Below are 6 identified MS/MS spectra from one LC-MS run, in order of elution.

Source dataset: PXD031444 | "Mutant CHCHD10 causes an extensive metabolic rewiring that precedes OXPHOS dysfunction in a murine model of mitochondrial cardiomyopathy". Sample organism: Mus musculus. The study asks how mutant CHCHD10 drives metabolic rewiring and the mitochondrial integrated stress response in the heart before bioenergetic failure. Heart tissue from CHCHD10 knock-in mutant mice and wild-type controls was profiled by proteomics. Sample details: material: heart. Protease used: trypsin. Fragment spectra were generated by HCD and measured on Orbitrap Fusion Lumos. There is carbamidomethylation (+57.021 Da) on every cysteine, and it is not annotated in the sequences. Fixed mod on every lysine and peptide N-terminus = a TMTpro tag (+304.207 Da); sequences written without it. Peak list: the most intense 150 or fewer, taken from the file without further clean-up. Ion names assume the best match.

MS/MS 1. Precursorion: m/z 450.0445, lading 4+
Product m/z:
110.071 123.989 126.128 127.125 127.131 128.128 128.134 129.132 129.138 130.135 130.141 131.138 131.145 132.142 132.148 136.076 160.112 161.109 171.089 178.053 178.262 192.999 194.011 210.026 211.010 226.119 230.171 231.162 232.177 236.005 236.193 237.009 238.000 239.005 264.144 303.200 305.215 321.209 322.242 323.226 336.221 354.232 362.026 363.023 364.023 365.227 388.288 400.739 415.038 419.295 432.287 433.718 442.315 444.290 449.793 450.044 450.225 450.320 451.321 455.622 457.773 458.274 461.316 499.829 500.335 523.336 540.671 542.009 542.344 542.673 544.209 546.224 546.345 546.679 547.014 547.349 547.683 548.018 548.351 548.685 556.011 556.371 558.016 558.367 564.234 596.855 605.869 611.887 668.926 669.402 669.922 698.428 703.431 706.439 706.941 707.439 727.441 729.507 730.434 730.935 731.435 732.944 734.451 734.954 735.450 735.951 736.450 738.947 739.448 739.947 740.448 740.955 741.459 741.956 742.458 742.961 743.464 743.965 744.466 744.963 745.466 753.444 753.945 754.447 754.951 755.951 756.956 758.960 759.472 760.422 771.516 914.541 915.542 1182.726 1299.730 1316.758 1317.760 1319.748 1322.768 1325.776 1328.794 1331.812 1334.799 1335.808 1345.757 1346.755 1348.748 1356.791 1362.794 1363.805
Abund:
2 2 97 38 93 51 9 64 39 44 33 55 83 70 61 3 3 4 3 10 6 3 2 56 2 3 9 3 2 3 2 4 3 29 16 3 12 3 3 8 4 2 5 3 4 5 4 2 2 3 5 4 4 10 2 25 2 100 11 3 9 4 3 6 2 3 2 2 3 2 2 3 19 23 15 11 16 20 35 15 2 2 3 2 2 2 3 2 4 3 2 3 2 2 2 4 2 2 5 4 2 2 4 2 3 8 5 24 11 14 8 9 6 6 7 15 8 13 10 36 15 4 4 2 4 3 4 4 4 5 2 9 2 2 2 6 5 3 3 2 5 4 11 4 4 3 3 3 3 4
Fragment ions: 442.32 -> y2^2 +KK; 499.83 -> y3^2 +D; 556.37 -> y4^2 +I; 668.93 -> y6^2 +PQ; 461.32 -> b1 +R; 231.16 -> b1^2; 558.37 -> b2 +P; 914.54 -> b5 +QID; 457.77 -> b5^2; 611.89 -> y5-NH3^2; 669.40 -> b3-NH3; 450.04 -> prec^4; 305.22 -> whole tag; 126.13 -> reporter; 127.13 -> reporter; 127.13 -> reporter; 128.13 -> reporter; 128.13 -> reporter; 129.13 -> reporter; 129.14 -> reporter; 130.14 -> reporter; 130.14 -> reporter; 131.14 -> reporter; 131.15 -> reporter; 132.14 -> reporter; 132.15 -> reporter; 458.27 -> b5^2 13C; 500.34 -> y3^2 13C; 915.54 -> b5 13C
Peptide candidates:
- RPQIDKK (confidence 90%)

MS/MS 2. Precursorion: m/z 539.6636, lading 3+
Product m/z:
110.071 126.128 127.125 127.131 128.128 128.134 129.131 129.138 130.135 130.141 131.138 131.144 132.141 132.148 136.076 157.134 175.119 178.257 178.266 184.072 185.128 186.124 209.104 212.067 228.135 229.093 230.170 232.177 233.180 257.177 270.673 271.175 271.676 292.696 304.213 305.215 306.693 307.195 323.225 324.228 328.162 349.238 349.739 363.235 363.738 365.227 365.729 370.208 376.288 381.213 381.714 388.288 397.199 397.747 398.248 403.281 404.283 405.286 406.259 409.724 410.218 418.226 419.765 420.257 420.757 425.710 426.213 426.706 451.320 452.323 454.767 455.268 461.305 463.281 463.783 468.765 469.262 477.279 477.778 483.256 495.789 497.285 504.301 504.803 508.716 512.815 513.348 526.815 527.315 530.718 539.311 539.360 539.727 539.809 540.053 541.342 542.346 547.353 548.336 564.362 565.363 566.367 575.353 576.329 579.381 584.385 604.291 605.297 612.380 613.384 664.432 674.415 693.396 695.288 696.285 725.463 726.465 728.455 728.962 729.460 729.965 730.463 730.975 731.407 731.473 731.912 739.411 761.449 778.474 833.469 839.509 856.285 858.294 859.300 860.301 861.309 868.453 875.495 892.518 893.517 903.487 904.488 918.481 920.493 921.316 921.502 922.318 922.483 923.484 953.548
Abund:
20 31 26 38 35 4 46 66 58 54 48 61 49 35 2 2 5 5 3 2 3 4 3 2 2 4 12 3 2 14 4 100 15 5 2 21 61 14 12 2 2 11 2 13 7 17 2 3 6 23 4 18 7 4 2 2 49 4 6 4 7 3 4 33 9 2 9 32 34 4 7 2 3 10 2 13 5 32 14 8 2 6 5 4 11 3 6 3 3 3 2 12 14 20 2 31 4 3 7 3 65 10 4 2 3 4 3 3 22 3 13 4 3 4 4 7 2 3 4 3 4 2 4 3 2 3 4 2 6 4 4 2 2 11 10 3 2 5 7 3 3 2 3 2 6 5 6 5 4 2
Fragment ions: 451.32 -> y1 +K; 565.36 -> y2 +N; 664.43 -> y3 +V; 778.47 -> y4 +N; 892.52 -> y5 +N; 404.28 -> b1 +V; 541.34 -> b2 +H; 271.18 -> b2^2; 612.38 -> b3 +A; 306.69 -> b3^2; 725.46 -> b4 +L; 363.24 -> b4^2; 839.51 -> b5 +N; 420.26 -> b5^2; 953.55 -> b6 +N; 477.28 -> b6^2; 526.82 -> b7^2 +V; 547.35 -> y2-H2O; 548.34 -> y2-NH3; 761.45 -> y4-NH3; 875.50 -> y5-NH3; 468.77 -> b6-NH3^2; 376.29 -> a1; 513.35 -> a2; 584.39 -> a3; 157.13 -> internal AL-CO; 185.13 -> internal AL; 209.10 -> internal HA; 228.14 -> internal LN; 229.09 -> internal NN; 328.16 -> internal NNV; 110.07 -> immonium H; 305.22 -> whole tag; 126.13 -> reporter; 127.13 -> reporter; 127.13 -> reporter; 128.13 -> reporter; 128.13 -> reporter; 129.13 -> reporter; 129.14 -> reporter; 130.14 -> reporter; 130.14 -> reporter; 131.14 -> reporter; 131.14 -> reporter; 132.14 -> reporter; 132.15 -> reporter; 271.68 -> b2^2 13C; 307.20 -> b3^2 13C; 363.74 -> b4^2 13C; 405.29 -> b1 13C; 420.76 -> b5^2 13C; 452.32 -> y1 13C; 477.78 -> b6^2 13C; 527.32 -> b7^2 13C; 542.35 -> b2 13C; 566.37 -> y2 13C; 613.38 -> b3 13C; 726.47 -> b4 13C; 893.52 -> y5 13C
Peptide candidates:
- VHALNNVNK (confidence 99%)

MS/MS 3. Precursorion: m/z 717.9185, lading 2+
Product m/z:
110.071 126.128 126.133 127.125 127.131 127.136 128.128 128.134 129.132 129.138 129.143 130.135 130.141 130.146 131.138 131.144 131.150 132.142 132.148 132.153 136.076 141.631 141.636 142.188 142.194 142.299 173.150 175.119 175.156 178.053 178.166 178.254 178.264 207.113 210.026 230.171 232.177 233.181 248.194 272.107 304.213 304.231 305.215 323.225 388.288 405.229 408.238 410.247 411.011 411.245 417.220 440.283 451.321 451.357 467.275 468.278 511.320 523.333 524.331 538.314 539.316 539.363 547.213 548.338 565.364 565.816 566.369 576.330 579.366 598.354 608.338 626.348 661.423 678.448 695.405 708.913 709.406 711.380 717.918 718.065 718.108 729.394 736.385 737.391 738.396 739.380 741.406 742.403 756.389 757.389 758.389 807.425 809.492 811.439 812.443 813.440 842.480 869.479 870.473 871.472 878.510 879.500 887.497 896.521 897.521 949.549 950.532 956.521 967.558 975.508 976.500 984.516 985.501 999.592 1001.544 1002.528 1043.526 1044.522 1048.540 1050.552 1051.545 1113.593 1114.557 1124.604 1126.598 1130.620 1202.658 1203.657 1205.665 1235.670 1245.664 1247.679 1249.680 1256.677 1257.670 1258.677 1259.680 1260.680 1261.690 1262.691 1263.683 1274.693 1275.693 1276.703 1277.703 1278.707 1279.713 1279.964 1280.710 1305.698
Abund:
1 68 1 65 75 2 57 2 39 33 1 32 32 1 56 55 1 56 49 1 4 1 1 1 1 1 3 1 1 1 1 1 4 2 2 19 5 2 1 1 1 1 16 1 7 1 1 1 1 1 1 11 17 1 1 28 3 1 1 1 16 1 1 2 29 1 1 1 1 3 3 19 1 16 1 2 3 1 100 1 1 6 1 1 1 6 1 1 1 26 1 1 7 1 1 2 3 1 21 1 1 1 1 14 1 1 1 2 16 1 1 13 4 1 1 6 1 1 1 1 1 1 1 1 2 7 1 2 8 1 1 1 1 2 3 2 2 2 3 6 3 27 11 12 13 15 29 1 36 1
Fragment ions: 451.32 -> y1 +K; 565.36 -> y2 +N; 678.45 -> y3 +I; 809.49 -> y4 +M; 896.52 -> y5 +S; 967.56 -> y6 +A; 468.28 -> b1 +Y; 539.32 -> b2 +A; 626.35 -> b3 +S; 757.39 -> b4 +M; 870.47 -> b5 +I; 984.52 -> b6 +N; 548.34 -> y2-NH3; 661.42 -> y3-NH3; 878.51 -> y5-H2O; 879.50 -> y5-NH3; 949.55 -> y6-H2O; 950.53 -> y6-NH3; 608.34 -> b3-H2O; 739.38 -> b4-H2O; 440.28 -> a1; 511.32 -> a2; 598.35 -> a3; 729.39 -> a4; 842.48 -> a5; 956.52 -> a6; 708.91 -> prec-H2O^2; 709.41 -> prec-NH3^2; 717.92 -> prec^2; 136.08 -> immonium Y; 305.22 -> whole tag; 126.13 -> reporter; 126.13 -> reporter; 127.13 -> reporter; 127.13 -> reporter; 127.14 -> reporter; 128.13 -> reporter; 128.13 -> reporter; 129.13 -> reporter; 129.14 -> reporter; 129.14 -> reporter; 130.14 -> reporter; 130.14 -> reporter; 130.15 -> reporter; 131.14 -> reporter; 131.14 -> reporter; 131.15 -> reporter; 132.14 -> reporter; 132.15 -> reporter; 132.15 -> reporter; 566.37 -> y2 13C; 758.39 -> b4 13C; 871.47 -> b5 13C; 897.52 -> y5 13C
Peptide candidates:
- YASMINK (confidence 99%)

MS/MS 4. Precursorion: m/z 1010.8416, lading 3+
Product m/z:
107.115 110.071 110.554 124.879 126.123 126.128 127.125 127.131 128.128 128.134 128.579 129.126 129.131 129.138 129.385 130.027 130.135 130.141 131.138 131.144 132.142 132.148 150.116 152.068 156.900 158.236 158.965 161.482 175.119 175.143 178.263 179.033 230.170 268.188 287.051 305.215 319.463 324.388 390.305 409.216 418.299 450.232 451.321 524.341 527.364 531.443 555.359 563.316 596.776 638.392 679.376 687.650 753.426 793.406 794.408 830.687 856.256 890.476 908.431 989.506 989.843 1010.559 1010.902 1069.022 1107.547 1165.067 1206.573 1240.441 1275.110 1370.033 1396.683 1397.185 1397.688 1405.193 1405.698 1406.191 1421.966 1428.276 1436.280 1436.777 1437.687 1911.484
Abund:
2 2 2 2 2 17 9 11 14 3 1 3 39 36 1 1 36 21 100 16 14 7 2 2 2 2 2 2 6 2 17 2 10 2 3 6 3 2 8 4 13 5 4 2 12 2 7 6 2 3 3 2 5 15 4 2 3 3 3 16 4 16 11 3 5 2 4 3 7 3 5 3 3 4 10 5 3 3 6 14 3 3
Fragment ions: 175.12 -> y1 +R; 450.23 -> y4 +SST; 563.32 -> y5 +I; 793.41 -> y7 +TE; 908.43 -> y8 +D; 1107.55 -> y16^2; 1165.07 -> y17^2 +D; 418.30 -> b1 +L; 555.36 -> b2 +H; 409.22 -> b4^2 +M[Oxidation]D; 638.39 -> b3-CH4SO; 753.43 -> b4-CH4SO; 390.31 -> a1; 527.36 -> a2; 989.51 -> prec-CH4SO^3; 110.07 -> immonium H; 305.22 -> whole tag; 126.12 -> reporter; 126.13 -> reporter; 127.13 -> reporter; 127.13 -> reporter; 128.13 -> reporter; 128.13 -> reporter; 129.13 -> reporter; 129.13 -> reporter; 129.14 -> reporter; 130.14 -> reporter; 130.14 -> reporter; 131.14 -> reporter; 131.14 -> reporter; 132.14 -> reporter; 132.15 -> reporter; 794.41 -> y7 13C; 989.84 -> prec-CH4SO^3 13C
Peptide candidates:
- LHM[Oxidation]DMENLQEEKDTEISSTR (confidence 90%)

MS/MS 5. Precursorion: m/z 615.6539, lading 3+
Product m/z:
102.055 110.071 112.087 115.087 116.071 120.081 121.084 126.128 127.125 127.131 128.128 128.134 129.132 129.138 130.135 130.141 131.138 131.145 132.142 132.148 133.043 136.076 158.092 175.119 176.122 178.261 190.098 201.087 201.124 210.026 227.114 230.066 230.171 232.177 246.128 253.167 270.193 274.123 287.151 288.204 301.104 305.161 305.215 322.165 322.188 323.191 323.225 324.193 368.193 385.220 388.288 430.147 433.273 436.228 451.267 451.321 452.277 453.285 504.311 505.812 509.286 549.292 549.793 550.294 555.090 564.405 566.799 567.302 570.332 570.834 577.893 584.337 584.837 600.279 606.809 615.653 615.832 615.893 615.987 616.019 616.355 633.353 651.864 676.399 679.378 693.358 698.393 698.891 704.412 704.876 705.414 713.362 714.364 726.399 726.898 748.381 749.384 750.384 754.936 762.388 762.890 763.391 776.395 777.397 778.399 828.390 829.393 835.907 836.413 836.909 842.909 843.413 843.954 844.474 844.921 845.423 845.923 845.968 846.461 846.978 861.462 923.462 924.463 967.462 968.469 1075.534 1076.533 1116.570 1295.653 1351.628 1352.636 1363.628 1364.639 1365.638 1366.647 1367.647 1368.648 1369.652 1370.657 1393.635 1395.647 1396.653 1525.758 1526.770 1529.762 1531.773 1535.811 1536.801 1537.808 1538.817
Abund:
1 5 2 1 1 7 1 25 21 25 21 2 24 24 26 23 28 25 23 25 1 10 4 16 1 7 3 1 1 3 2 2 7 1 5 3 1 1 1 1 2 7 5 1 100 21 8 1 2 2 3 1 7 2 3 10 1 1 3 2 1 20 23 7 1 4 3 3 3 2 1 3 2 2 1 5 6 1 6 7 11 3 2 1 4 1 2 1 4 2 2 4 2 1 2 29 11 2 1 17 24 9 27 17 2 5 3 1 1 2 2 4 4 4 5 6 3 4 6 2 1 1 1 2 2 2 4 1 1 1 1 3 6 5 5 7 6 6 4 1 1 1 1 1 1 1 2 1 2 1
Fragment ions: 175.12 -> y1 +R; 322.19 -> y2 +F; 600.28 -> y4 +YD; 713.36 -> y5 +I; 828.39 -> y6 +D; 549.29 -> y8^2 +IR; 606.81 -> y9^2 +D; 433.27 -> b1 +Q; 504.31 -> b2 +A; 633.35 -> b3 +E; 748.38 -> b4 +D; 861.46 -> b5 +I; 509.29 -> b6^2 +R; 566.80 -> b7^2 +D; 704.88 -> b9^2 +IY; 762.39 -> b10^2 +D; 158.09 -> y1-NH3; 305.16 -> y2-NH3; 967.46 -> y7-NH3; 1395.65 -> y11-NH3; 615.65 -> prec^3; 201.09 -> internal AE; 270.19 -> internal IR; 385.22 -> internal DIR; 102.06 -> immonium E; 112.09 -> immonium R-NH3; 120.08 -> immonium F; 136.08 -> immonium Y; 305.22 -> whole tag; 126.13 -> reporter; 127.13 -> reporter; 127.13 -> reporter; 128.13 -> reporter; 128.13 -> reporter; 129.13 -> reporter; 129.14 -> reporter; 130.14 -> reporter; 130.14 -> reporter; 131.14 -> reporter; 131.15 -> reporter; 132.14 -> reporter; 132.15 -> reporter; 121.08 -> immonium F 13C; 176.12 -> y1 13C; 323.19 -> y2 13C; 324.19 -> y2 13C2; 549.79 -> y8^2 13C; 550.29 -> y8^2 13C2; 567.30 -> b7^2 13C; 615.99 -> prec^3 13C; 714.36 -> y5 13C; 749.38 -> b4 13C; 750.38 -> b4 13C2; 762.89 -> b10^2 13C; 763.39 -> b10^2 13C2; 829.39 -> y6 13C; 968.47 -> y7-NH3 13C; 1396.65 -> y11-NH3 13C
Peptide candidates:
- QAEDIRDIYDFR (confidence 99%)

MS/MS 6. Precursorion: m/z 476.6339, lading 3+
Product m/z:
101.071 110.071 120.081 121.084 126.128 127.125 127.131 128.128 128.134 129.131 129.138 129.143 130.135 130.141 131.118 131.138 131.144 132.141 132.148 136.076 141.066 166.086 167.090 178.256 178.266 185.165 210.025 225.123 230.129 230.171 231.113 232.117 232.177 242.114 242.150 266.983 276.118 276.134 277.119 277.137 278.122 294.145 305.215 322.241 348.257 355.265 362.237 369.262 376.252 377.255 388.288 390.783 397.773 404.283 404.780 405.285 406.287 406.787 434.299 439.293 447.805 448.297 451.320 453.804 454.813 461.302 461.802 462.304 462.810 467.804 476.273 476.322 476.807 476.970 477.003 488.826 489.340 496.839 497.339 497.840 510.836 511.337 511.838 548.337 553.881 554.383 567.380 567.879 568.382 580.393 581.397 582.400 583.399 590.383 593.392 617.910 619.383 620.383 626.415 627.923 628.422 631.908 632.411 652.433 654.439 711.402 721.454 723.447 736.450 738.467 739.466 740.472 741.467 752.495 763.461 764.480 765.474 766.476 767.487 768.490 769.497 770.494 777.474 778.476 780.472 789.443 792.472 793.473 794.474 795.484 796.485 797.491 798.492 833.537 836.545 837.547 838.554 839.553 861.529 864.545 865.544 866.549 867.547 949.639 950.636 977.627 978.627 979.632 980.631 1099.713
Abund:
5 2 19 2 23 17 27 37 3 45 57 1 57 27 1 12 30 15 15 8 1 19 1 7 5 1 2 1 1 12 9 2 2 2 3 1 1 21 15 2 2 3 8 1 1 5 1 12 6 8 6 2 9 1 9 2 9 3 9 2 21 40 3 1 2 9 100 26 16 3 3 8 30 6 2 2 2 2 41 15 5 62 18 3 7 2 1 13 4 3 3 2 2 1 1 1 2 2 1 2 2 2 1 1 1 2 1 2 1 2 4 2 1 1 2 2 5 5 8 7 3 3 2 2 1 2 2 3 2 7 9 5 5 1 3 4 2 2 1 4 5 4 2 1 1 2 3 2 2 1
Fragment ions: 166.09 -> y1 +F; 294.15 -> y2 +Q; 369.26 -> b1^2 +K; 397.77 -> b2^2 +G; 461.80 -> b3^2 +Q; 511.34 -> b4^2 +V; 567.88 -> b5^2 +I; 631.91 -> b6^2 +Q; 276.13 -> y2-H2O; 277.12 -> y2-NH3; 101.07 -> immonium Q; 120.08 -> immonium F; 305.22 -> whole tag; 126.13 -> reporter; 127.13 -> reporter; 127.13 -> reporter; 128.13 -> reporter; 128.13 -> reporter; 129.13 -> reporter; 129.14 -> reporter; 129.14 -> reporter; 130.14 -> reporter; 130.14 -> reporter; 131.14 -> reporter; 131.14 -> reporter; 132.14 -> reporter; 132.15 -> reporter; 121.08 -> immonium F 13C; 167.09 -> y1 13C; 277.14 -> y2-H2O 13C; 278.12 -> y2-NH3 13C; 462.30 -> b3^2 13C; 462.81 -> b3^2 13C2; 511.84 -> b4^2 13C; 568.38 -> b5^2 13C; 632.41 -> b6^2 13C
Peptide candidates:
- KGQVIQF (confidence 99%)